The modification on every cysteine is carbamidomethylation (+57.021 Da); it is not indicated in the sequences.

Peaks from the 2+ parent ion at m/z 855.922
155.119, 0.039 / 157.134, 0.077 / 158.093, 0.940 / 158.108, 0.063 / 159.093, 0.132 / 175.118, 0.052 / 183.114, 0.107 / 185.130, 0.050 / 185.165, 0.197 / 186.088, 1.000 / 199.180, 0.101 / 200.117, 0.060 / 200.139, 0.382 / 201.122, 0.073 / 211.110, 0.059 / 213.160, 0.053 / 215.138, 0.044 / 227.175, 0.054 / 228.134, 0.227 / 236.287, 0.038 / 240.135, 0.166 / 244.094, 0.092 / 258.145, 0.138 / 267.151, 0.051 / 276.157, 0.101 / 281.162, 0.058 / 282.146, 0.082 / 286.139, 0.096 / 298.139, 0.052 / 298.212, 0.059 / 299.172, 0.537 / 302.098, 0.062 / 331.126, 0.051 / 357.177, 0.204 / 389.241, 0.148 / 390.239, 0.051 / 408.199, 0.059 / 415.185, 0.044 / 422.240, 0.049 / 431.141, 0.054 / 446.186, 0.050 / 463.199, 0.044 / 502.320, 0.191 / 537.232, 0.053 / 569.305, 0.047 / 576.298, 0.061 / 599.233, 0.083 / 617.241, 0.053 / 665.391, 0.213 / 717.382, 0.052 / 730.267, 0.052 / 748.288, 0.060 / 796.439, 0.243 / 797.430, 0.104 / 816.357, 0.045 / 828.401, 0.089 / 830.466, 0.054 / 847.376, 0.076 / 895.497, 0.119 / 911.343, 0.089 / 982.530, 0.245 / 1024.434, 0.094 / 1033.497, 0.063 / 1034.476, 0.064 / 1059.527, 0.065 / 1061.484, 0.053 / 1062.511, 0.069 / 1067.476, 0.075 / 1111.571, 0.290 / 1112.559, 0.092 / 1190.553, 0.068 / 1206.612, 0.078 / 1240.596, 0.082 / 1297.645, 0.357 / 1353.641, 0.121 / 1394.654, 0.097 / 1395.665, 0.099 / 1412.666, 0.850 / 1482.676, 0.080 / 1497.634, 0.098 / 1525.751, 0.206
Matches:
1. NAIDGEESVMYLLEK (0.99)
PTMs: none; Calculated monoisotopic mass: 1709.8182 Da; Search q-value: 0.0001; Measured neutral mass: 1709.829 Da
Marked peaks:
157.134  int AI-CO
158.093  a2
185.130  int AI
186.088  b2
199.180  int LL-CO
227.175  int LL
258.145  y2-H2O
276.157  y2
281.162  b3-H2O
282.146  b3-NH3
286.139  int IDG
299.172  b3
302.098  int DGE
357.177  int AIDG
389.241  y3
390.239  int YLL
408.199  int MYL
415.185  int IDGE
431.141  int DGEE
502.320  y4
665.391  y5
796.439  y6
895.497  y7
982.530  y8
1111.571  y9
1297.645  y11
1394.654  y12-H2O
1395.665  y12-H2O+i
1412.666  y12
1525.751  y13

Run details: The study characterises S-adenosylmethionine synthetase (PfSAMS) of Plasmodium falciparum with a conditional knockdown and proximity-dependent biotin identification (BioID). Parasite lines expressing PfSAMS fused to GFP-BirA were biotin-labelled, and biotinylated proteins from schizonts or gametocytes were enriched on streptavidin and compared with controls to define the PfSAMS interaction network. Peptides were generated by digestion with trypsin. The fragmentation method was HCD.